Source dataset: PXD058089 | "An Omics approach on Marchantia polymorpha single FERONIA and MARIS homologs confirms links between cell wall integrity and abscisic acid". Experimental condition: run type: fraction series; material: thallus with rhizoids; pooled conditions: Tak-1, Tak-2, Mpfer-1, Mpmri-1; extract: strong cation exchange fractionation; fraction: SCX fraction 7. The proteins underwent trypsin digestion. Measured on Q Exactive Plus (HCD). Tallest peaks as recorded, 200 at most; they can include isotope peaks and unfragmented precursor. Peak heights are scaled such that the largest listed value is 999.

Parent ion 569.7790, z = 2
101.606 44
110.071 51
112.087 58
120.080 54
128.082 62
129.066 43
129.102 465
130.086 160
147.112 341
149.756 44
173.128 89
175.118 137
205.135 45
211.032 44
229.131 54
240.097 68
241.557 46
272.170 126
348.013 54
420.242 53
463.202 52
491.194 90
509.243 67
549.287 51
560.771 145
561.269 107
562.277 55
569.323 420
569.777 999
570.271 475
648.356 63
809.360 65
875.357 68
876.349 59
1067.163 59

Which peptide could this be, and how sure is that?
[-17.0265]-QQNHVESSVK - 99%

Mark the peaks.
- 147.112: y1 +K
- 420.242: y4 +SSV
- 549.287: y5 +E
- 648.356: y6 +V
- 240.097: b2 +[-17.0265]-QQ
- 491.194: b4 +NH
- 129.102: y1-H2O
- 130.086: y1-NH3
- 875.357: b8-H2O
- 876.349: b8-NH3
- 463.202: a4
- 560.771: precursor-H2O^2+
- 569.777: precursor^2+
- 110.071: Imm-H
- 561.269: precursor-H2O^2+ isotope

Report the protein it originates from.
DUF7725 domain-containing protein (AXG93_3986s1230, A0A176VQF2), residues 826 to 835.